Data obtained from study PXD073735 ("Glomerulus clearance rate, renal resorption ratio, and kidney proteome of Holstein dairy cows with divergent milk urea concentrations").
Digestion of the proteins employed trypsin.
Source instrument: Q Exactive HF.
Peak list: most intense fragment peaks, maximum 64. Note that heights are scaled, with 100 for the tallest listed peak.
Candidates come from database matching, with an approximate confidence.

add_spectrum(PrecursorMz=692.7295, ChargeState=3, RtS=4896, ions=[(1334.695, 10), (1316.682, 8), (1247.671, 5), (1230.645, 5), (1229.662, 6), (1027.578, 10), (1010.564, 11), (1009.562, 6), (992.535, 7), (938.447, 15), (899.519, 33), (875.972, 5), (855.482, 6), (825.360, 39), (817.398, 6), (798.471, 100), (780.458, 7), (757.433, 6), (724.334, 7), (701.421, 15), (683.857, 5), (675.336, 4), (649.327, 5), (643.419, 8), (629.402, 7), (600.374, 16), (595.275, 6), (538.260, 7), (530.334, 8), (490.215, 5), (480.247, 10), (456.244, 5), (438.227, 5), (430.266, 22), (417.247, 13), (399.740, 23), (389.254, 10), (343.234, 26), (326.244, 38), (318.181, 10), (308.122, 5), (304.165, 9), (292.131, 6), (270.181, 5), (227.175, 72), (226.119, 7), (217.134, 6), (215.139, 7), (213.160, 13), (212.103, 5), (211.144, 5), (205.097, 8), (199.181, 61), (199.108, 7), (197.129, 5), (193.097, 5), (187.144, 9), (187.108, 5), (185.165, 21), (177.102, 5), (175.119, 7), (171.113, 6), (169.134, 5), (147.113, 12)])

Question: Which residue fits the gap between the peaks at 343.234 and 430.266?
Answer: The match is serine (S): gap 87.032, residue mass 87.032.

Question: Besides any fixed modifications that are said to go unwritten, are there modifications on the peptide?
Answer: No, there is none to report.

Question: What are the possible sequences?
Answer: LIVIGFVSGYQTPTGLSPVK, probability 99%

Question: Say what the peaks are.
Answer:
147.113,y1
343.234,y3
430.266,y4
600.374,y6
701.421,y7
798.471,y8
399.740,y8++
899.519,y9
1027.578,y10
1247.671,y12
1334.695,y13
875.972,y17++
227.175,b2
326.244,b3
643.419,b6
780.458,y8-H2O
1009.562,y10-H2O
1229.662,y12-H2O
1230.645,y12-NH3
1316.682,y13-H2O
199.181,a2
169.134,internal PV-CO
171.113,internal IG
177.102,internal GF-CO
185.165,internal IV-CO
187.108,internal VS
197.129,internal PV
199.108,internal TP
205.097,internal GF
213.160,internal IV
270.181,internal VIG
292.131,internal YQ
304.165,internal GFV
308.122,internal SGY
318.181,internal IGF
417.247,internal VIGF
456.244,internal PTGLS

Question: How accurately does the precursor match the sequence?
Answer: The computed m/z is 692.7295; the error is therefore 0.0 ppm.

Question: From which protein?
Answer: Prostaglandin reductase-3 (PTGR3, Q24K16), residues 266 to 285.